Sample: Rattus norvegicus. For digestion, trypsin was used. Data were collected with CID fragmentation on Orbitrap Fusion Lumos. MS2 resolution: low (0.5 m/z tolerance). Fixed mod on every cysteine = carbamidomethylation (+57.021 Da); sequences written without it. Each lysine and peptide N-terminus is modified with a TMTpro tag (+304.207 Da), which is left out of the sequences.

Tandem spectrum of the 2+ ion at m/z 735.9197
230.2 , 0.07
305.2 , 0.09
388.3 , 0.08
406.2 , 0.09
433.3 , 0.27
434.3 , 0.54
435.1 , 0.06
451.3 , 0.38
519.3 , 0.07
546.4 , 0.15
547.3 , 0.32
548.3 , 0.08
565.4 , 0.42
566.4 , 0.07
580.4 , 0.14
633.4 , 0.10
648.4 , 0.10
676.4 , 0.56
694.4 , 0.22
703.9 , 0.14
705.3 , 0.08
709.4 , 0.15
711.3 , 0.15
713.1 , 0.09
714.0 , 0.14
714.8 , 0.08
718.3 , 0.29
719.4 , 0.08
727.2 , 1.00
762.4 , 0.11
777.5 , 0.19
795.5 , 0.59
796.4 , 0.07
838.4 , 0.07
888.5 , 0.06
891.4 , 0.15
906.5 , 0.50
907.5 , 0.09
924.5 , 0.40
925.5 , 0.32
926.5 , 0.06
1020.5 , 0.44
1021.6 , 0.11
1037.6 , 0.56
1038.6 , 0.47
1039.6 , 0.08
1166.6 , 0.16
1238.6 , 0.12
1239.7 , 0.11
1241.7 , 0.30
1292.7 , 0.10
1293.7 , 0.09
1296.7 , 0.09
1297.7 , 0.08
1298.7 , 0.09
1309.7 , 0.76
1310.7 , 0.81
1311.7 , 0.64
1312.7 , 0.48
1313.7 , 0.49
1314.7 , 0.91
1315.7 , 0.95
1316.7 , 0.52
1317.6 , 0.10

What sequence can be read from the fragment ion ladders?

The 2+ precursor ion, m/z 735.9197, has neutral mass 1469.825 Da.

y series, C-terminal end first, starting from the mass of water plus a proton (19.018):
y1 451.3: +432.3 = K(+304.21)
y2 565.4: +114.1 = N
y3 694.4: +129.0 = E
y4 795.5: +101.1 = T
y5 924.5: +129.0 = E
y6 1037.6: +113.1 = L/I
MH+ - last y ion: 433.2 = E with the terminal +304.21

The b-ion series, read from the N-terminus, with a start of 1.007 (one proton):
b1 434.3: +433.3 = E with the terminal +304.21
b2 547.3: +113.0 = L/I
b3 676.4: +129.1 = E
b4 777.5: +101.1 = T
b5 906.5: +129.0 = E
b6 1020.5: +114.0 = N
(MH+ - H2O) less the final b ion: 432.3 = K(+304.21)

matched_peptide = EIETENK; calculated_mass = 1469.822 Da. Caveat: nothing in these steps tells L from I.

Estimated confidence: 0.98
Peak assignments: 451.3 -> y1; 565.4 -> y2; 694.4 -> y3; 795.5 -> y4; 924.5 -> y5; 1037.6 -> y6; 434.3 -> b1; 547.3 -> b2; 676.4 -> b3; 777.5 -> b4; 906.5 -> b5; 1020.5 -> b6; 433.3 -> y1-18; 888.5 -> b5-18; 406.2 -> a1; 648.4 -> a3; 727.2 -> parent-18^2; 435.1 -> b1 M+1; 566.4 -> y2 M+1; 796.4 -> y4 M+1; 1021.6 -> b6 M+1; 1038.6 -> y6 M+1